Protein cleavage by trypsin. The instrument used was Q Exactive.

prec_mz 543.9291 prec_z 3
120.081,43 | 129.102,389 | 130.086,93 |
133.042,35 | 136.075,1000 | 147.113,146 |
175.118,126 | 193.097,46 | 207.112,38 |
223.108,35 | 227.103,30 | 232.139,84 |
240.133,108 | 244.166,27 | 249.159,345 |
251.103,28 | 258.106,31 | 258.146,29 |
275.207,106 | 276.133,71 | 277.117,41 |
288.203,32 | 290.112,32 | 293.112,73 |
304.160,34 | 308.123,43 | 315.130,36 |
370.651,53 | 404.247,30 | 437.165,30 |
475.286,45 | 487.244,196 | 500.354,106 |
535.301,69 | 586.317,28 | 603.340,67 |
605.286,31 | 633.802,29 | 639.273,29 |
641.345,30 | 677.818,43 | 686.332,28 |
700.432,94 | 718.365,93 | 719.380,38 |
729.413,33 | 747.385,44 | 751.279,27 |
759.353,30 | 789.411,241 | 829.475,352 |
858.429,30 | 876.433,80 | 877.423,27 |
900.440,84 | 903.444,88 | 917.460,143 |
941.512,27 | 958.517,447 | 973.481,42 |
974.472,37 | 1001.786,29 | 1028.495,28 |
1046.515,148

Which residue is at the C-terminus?
It is lysine (K).

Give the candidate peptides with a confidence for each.
LYSGYEQADQAEKK
Est. probability: 99%

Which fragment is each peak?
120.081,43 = ? | 129.102,389 = y1-H2O | 130.086,93 = y1-NH3 |
133.042,35 = ? | 136.075,1000 = imm(Y) | 147.113,146 = y1 |
175.118,126 = ? | 193.097,46 = ? | 207.112,38 = ? |
223.108,35 = int YS-CO | 227.103,30 = ? | 232.139,84 = ? |
240.133,108 = int EK-H2O | 244.166,27 = ? | 249.159,345 = a2 |
251.103,28 = int YS | 258.106,31 = int EQ | 258.146,29 = int EK |
275.207,106 = y2 | 276.133,71 = ? | 277.117,41 = ? |
288.203,32 = ? | 290.112,32 = int YSG-H2O | 293.112,73 = int YE |
304.160,34 = ? | 308.123,43 = int YSG | 315.130,36 = int QAD |
370.651,53 = ? | 404.247,30 = y3 | 437.165,30 = int SGYE |
475.286,45 = y4 | 487.244,196 = ? | 500.354,106 = ? |
535.301,69 = ? | 586.317,28 = y5-NH3 | 603.340,67 = y5 |
605.286,31 = y10++ | 633.802,29 = y11++ | 639.273,29 = ? |
641.345,30 = ? | 677.818,43 = ? | 686.332,28 = ? |
700.432,94 = ? | 718.365,93 = y6 | 719.380,38 = ? |
729.413,33 = ? | 747.385,44 = ? | 751.279,27 = ? |
759.353,30 = ? | 789.411,241 = y7 | 829.475,352 = ? |
858.429,30 = ? | 876.433,80 = ? | 877.423,27 = ? |
900.440,84 = y8-NH3 | 903.444,88 = ? | 917.460,143 = y8 |
941.512,27 = ? | 958.517,447 = ? | 973.481,42 = ? |
974.472,37 = ? | 1001.786,29 = ? | 1028.495,28 = y9-H2O |
1046.515,148 = y9

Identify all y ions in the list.
y1, y2, y3, y4, y5, y6, y7, y8, y9, y10 and y11.

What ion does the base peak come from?
The peak at m/z 136.075 is assigned to imm(Y), which represents the immonium ion of tyrosine.

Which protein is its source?
APP (MEDL_24222, A0A8S3RNC5), residues 288 to 301; the same sequence is also encoded elsewhere (other genes: 1).

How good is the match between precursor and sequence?
Compared with the calculated m/z (543.9300), the error amounts to -1.7 ppm.